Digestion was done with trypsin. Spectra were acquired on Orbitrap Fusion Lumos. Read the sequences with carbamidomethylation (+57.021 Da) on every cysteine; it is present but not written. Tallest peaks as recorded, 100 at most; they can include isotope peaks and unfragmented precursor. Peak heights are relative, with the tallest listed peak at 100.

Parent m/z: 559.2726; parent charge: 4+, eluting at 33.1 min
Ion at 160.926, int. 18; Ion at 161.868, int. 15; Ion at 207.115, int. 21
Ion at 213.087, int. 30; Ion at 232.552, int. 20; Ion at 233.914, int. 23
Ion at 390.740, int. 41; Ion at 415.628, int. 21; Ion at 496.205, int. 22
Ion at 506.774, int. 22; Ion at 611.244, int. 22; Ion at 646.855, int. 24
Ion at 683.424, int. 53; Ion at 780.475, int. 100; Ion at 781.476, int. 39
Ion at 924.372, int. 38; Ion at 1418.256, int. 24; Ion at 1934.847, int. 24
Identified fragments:
y6+	683.424
y7+	780.475
y7++	390.740
y13++	646.855
b5+	611.244
b8-H2O+	924.372
PD internal	213.087
y7+ iso1	781.476
Best candidate: DHTEQTETAPDASAPPSVRPK (60%)